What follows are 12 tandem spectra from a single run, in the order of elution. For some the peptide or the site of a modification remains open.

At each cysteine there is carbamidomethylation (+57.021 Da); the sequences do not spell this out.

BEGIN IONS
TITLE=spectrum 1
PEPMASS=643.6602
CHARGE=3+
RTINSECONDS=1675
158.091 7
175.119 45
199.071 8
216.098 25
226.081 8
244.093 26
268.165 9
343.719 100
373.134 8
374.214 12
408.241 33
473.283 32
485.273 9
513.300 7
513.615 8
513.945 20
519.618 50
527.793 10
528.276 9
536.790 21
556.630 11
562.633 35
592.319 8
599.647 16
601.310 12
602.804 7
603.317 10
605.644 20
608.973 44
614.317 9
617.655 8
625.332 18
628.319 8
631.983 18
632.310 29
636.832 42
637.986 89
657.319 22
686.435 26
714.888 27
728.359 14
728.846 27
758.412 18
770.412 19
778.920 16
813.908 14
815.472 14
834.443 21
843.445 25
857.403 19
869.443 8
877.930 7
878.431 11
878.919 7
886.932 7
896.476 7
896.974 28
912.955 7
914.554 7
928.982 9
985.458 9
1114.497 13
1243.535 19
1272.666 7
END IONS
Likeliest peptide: NEEQK(me2)AEQEEGK(me2)VAQR
P(correct): 0.90
Elemental formula: C79H133N25O31 | Share of listed intensity explained: 74% | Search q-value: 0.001
Peak assignments: y1-NH3 (158.091) | y1 (175.119) | a2 (216.098) | b2-H2O (226.081) | b2 (244.093) | y6²⁺ (343.719) | b3 (373.134) | y3 (374.214) | y7²⁺ (408.241) | y4 (473.283) | internal EQK(me2)A (485.273) | y13³⁺ (519.618) | y9-H2O²⁺ (527.793) | y9-NH3²⁺ (528.276) | y9²⁺ (536.790) | y14³⁺ (562.633) | y10²⁺ (601.310) | y15³⁺ (605.644) | y11-NH3²⁺ (628.319) | y11²⁺ (636.832) | parent-NH3³⁺ (637.986) | b5 (657.319) | y6 (686.435) | y12²⁺ (714.888) | b6 (728.359) | b12²⁺ (728.846) | y13-NH3²⁺ (770.412) | y13²⁺ (778.920) | b14²⁺ (813.908) | y7 (815.472) | y14-H2O²⁺ (834.443) | y14²⁺ (843.445) | b7 (857.403) | b15²⁺ (877.930) | b15²⁺ 13C (878.431) | b8 (985.458) | b9 (1114.497) | b10 (1243.535) | y11 (1272.666)

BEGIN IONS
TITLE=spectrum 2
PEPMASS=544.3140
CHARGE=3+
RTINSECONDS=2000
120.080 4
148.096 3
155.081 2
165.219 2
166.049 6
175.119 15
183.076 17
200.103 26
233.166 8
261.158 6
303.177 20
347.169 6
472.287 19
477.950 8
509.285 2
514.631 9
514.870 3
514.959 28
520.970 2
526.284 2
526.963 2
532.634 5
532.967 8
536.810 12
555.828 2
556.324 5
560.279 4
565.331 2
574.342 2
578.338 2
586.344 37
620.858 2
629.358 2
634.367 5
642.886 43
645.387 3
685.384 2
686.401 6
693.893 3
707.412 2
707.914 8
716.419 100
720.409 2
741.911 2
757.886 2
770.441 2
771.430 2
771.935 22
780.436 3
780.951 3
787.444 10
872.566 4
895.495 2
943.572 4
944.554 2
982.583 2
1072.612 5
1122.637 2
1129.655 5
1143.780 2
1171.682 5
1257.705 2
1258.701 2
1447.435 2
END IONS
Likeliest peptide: AQFLVEK(me2)AK(me2)QEQR
P(correct): 0.90
Elemental formula: C73H123N21O21 | Share of listed intensity explained: 54% | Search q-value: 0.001
Peak assignments: imm(F) (120.080) | y1 (175.119) | b2-NH3 (183.076) | b2 (200.103) | internal FL-CO (233.166) | internal FL (261.158) | y2 (303.177) | b3 (347.169) | y7²⁺ (472.287) | y11³⁺ (477.950) | y8²⁺ (536.810) | y4 (560.279) | y9²⁺ (586.344) | y10-NH3²⁺ (634.367) | y10²⁺ (642.886) | y11-H2O²⁺ (707.412) | y11-NH3²⁺ (707.914) | y12-NH3²⁺ (771.935) | y6 (787.444) | y7 (943.572) | y8 (1072.612) | y9 (1171.682)

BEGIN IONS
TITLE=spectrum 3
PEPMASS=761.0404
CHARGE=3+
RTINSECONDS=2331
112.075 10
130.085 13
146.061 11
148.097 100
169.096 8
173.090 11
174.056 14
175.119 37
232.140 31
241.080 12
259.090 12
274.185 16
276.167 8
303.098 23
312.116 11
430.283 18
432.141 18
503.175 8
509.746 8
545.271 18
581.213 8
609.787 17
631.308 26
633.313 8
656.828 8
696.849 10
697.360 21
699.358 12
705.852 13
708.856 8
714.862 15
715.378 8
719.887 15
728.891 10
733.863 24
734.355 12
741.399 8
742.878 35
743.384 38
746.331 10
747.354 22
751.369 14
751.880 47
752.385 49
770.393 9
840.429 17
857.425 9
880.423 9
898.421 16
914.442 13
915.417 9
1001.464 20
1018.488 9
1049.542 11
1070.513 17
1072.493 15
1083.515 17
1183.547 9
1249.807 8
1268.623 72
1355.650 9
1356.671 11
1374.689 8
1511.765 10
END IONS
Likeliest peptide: (me2)-SGEGENPASK(me2)PTPVQDVQGDGR
P(correct): 0.40
Peak assignments: b2 (173.090) | y1 (175.119) | y2 (232.140) | y6 (631.308) | y7 (746.331) | y16²⁺ (840.429) | y10 (1070.513) | y21²⁺ (1083.515) | y12 (1268.623) | y14 (1511.765)

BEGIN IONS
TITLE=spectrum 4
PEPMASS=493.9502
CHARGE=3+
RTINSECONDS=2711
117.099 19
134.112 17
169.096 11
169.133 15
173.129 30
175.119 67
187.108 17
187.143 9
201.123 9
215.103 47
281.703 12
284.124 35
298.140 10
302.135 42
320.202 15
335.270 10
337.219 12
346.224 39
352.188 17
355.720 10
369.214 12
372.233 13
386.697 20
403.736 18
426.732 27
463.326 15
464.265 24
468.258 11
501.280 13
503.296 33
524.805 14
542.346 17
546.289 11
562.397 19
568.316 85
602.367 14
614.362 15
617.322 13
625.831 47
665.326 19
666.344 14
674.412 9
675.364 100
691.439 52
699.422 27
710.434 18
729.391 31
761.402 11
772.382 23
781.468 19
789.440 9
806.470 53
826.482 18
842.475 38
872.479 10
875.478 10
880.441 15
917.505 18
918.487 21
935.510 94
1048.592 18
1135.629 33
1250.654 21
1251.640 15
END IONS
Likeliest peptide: unidentified

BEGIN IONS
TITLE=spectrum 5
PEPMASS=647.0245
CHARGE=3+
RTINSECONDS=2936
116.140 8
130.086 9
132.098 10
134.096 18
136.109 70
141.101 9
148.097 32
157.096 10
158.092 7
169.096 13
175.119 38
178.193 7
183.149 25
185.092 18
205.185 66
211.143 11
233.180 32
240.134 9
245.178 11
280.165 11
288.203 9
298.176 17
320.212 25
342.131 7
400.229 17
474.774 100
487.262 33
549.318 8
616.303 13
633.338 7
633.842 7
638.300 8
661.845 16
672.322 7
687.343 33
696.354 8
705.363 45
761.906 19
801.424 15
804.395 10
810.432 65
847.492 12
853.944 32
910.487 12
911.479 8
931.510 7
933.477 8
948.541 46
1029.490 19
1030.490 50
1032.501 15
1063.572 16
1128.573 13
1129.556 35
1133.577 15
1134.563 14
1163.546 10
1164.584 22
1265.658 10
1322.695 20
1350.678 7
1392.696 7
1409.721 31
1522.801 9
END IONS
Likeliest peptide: (me2+4)-SLSPLSGTTDTK(me2+4)AESPAGR
P(correct): 0.90
Elemental formula: C81H131[2H]8N23O31 | Share of listed intensity explained: 66% | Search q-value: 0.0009
Peak assignments: internal PA-CO (141.101) | internal SP-CO (157.096) | y1-NH3 (158.092) | internal PA (169.096) | y1 (175.119) | internal PL-CO (183.149) | internal SP (185.092) | a2 (205.185) | internal PL (211.143) | b2 (233.180) | internal LSP-H2O (280.165) | internal LSP (298.176) | b3 (320.212) | y4 (400.229) | y9²⁺ (474.774) | y5 (487.262) | y6 (616.303) | y12²⁺ (633.338) | y12²⁺ 13C (633.842) | y13²⁺ (661.845) | y7 (687.343) | y14-H2O²⁺ (696.354) | y14²⁺ (705.363) | y15²⁺ (761.906) | y16-H2O²⁺ (801.424) | y16²⁺ (810.432) | y8 (847.492) | y17²⁺ (853.944) | y18²⁺ (910.487) | y9-NH3 (931.510) | y9 (948.541) | y10 (1063.572) | y12 (1265.658) | y13 (1322.695) | y14-NH3 (1392.696) | y14 (1409.721) | y15 (1522.801)

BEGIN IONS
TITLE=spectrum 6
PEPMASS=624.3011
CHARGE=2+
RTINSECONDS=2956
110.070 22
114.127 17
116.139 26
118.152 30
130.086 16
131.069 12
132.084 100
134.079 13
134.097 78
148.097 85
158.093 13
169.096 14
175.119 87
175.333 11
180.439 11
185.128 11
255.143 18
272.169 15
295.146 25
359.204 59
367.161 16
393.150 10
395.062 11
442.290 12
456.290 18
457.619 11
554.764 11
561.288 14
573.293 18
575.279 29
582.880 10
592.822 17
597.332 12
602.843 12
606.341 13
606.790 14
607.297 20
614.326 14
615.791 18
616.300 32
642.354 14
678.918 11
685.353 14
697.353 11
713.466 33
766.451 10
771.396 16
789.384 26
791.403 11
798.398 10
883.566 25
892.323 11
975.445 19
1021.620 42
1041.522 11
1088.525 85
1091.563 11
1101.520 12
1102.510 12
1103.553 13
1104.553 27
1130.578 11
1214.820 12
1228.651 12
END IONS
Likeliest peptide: (me2)-MIADVDTDSPR
P(correct): 0.90
Elemental formula: C51H86N14O20S | Share of listed intensity explained: 33% | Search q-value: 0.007
Peak assignments: a1 (132.084) | y1-NH3 (158.093) | y1 (175.119) | y2-NH3 (255.143) | y2 (272.169) | y3 (359.204) | y5 (575.279) | parent-NH3²⁺ (615.791) | y7 (789.384) | y9 (975.445) | y10 (1088.525)

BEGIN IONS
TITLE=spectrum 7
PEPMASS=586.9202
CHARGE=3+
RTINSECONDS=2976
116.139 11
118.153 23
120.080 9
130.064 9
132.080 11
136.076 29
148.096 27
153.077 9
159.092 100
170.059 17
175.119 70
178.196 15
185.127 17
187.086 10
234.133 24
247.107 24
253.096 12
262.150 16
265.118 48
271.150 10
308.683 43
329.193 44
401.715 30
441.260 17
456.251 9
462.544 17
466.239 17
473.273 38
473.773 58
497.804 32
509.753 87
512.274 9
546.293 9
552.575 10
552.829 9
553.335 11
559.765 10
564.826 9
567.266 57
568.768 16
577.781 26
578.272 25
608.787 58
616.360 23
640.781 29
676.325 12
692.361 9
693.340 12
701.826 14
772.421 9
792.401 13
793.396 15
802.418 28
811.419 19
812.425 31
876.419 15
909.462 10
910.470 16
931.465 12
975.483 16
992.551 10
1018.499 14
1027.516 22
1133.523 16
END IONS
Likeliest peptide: EYWM(ox)DSEGEMK(me2)PGR
P(correct): 0.85
Elemental formula: C75H111N19O26S2 | Share of listed intensity explained: 48% | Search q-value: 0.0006
Peak assignments: imm(Y) (136.076) | imm(W) (159.092) | y1 (175.119) | a2 (265.118) | y5²⁺ (308.683) | y3 (329.193) | y7²⁺ (401.715) | y8²⁺ (466.239) | y9²⁺ (509.753) | y10²⁺ (567.266) | y11-CH4SO²⁺ (608.787) | y5 (616.360) | y11²⁺ (640.781) | y7 (802.418) | y8 (931.465) | y9 (1018.499) | y10 (1133.523)

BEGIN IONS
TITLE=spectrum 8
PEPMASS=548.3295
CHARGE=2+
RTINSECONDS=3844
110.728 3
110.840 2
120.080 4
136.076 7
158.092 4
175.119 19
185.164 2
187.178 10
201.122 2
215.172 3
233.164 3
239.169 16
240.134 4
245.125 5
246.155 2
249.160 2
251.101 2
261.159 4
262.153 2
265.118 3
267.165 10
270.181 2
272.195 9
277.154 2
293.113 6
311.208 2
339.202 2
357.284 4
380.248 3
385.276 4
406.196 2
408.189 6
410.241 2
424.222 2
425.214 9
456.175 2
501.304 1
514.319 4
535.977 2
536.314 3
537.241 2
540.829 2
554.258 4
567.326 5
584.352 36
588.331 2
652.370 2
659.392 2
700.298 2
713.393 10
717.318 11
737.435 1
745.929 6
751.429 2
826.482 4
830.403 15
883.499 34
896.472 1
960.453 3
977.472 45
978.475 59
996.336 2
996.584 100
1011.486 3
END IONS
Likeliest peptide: (me2)-ALGLEPAAVAR
P(correct): 0.90
Elemental formula: C49H86N14O14 | Share of listed intensity explained: 44% | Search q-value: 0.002
Peak assignments: y1-NH3 (158.092) | y1 (175.119) | a2 (185.164) | internal PAA (240.134) | y2 (246.155) | b3 (270.181) | internal PAAV (339.202) | internal PAAVA (410.241) | y6-NH3 (567.326) | y6 (584.352) | y7 (713.393) | b8 (751.429) | y8 (826.482) | y9 (883.499) | y10 (996.584)

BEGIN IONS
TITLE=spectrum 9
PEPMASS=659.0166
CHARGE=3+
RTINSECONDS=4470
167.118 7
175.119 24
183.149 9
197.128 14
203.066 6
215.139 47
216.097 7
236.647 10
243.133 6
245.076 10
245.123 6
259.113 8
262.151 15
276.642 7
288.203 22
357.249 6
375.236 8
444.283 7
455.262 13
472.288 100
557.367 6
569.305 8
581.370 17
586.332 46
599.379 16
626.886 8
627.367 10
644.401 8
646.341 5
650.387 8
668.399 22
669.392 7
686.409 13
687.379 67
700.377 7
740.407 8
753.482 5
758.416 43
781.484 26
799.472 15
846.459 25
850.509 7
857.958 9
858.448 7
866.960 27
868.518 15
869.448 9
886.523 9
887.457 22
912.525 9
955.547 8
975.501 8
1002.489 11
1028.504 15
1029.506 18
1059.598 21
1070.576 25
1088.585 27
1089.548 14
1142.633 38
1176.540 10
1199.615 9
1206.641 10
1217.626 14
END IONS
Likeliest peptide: EISLK(me2)SLSSDEATNPISR
P(correct): 0.85
Elemental formula: C83H143N23O32 | Share of listed intensity explained: 70% | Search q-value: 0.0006
Peak assignments: y1 (175.119) | internal SD (203.066) | a2 (215.139) | internal TN (216.097) | y4²⁺ (236.647) | b2 (243.133) | internal DE (245.076) | y2-NH3 (245.123) | y2 (262.151) | internal SLK(me2) (357.249) | y3 (375.236) | internal SLK(me2)S (444.283) | y4-NH3 (455.262) | y4 (472.288) | y5-NH3 (569.305) | b5-H2O (581.370) | y5 (586.332) | b5 (599.379) | b6-H2O (668.399) | b6 (686.409) | y6 (687.379) | y7-H2O (740.407) | y7 (758.416) | b7-H2O (781.484) | y16-H2O²⁺ (857.958) | y16-NH3²⁺ (858.448) | y16²⁺ (866.960) | b8-H2O (868.518) | y8-H2O (869.448) | b8 (886.523) | y8 (887.457) | b9-H2O (955.547) | y9 (1002.489) | b10-H2O (1070.576) | b10 (1088.585) | y11 (1176.540) | b11-H2O (1199.615) | b11 (1217.626)

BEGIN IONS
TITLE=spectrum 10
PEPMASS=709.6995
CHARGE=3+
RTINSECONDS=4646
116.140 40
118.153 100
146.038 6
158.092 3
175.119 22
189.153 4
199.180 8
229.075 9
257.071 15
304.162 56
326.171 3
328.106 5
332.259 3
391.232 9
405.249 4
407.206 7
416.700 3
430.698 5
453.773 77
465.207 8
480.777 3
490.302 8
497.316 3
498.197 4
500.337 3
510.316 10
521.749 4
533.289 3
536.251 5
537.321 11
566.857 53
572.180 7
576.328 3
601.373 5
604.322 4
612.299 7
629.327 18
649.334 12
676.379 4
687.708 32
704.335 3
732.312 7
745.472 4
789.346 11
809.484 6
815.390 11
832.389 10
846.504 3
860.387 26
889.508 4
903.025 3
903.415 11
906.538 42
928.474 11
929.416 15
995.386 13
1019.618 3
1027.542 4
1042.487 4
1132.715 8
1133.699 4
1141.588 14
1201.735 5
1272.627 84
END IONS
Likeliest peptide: not identified

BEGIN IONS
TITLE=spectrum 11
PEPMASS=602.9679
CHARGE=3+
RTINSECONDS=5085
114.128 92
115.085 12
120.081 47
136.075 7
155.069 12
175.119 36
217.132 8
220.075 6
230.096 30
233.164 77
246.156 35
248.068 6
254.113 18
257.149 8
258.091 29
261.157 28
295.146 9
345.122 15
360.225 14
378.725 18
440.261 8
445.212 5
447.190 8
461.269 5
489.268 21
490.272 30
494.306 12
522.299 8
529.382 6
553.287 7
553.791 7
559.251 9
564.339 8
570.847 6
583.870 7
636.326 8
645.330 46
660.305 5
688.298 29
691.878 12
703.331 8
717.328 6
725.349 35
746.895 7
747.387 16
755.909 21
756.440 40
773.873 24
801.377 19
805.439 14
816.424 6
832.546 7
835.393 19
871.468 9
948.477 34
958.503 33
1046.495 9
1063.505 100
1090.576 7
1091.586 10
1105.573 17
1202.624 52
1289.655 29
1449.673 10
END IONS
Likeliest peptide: FIPCSPFSDYVYK(me2)R
P(correct): 0.85
Elemental formula: C86H123N19O22S | Share of listed intensity explained: 50% | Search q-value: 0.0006
Peak assignments: imm(F) (120.081) | imm(Y) (136.075) | y1 (175.119) | internal CS-CO (220.075) | internal PC-CO (230.096) | a2 (233.164) | internal CS (248.068) | internal PC (258.091) | b2 (261.157) | internal PCS (345.122) | y5²⁺ (378.725) | internal PFSD (447.190) | y3 (494.306) | y8²⁺ (553.287) | y8²⁺ 13C (553.791) | y10-H2O²⁺ (636.326) | y10²⁺ (645.330) | y11²⁺ (725.349) | y5 (756.440) | y12²⁺ (773.873) | y6 (871.468) | y7 (958.503) | y8 (1105.573) | y9 (1202.624) | y10 (1289.655) | y11 (1449.673)

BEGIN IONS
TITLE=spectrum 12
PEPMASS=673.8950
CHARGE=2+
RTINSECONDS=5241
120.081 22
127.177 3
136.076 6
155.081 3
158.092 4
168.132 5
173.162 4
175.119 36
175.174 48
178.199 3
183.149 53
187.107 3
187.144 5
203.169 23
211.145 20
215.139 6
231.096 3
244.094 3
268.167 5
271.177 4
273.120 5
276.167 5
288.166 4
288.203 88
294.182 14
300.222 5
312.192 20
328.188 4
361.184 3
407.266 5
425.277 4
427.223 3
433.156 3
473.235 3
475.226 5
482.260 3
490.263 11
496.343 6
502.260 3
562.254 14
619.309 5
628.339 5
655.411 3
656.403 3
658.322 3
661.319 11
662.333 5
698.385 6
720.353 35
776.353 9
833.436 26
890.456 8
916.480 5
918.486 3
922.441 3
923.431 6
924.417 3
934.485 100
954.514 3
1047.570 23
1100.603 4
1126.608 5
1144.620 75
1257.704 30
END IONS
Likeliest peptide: (me2+4)-GLPITITESDIR
P(correct): 0.90
Elemental formula: C59H99[2H]4N15O20 | Share of listed intensity explained: 78% | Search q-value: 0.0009
Peak assignments: y1-NH3 (158.092) | y1 (175.119) | a2 (175.174) | internal LP-CO (183.149) | internal IT-CO (187.144) | b2 (203.169) | internal LP (211.145) | internal IT (215.139) | internal TE (231.096) | y2-NH3 (271.177) | y2 (288.203) | internal PIT-H2O (294.182) | b3 (300.222) | internal PIT (312.192) | internal LPIT (425.277) | internal TESD (433.156) | y4-NH3 (473.235) | y4 (490.263) | b5-H2O (496.343) | y5 (619.309) | y6 (720.353) | y7 (833.436) | y8-H2O (916.480) | y8 (934.485) | y9 (1047.570) | y10-H2O (1126.608) | y10 (1144.620) | y11 (1257.704)

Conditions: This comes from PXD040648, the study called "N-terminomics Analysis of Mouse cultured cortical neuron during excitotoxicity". Organism: Mus musculus. The sample: strain: C57BL/6; material: primary cortical neurons (embryonic, 7 days in vitro); medium: neurobasal medium with B27; extract: N-terminal peptide enrichment (TAILS); fraction: fraction 1. Enzymatic digestion was performed using trypsin. MS2 spectra: HCD, acquired on LTQ Orbitrap.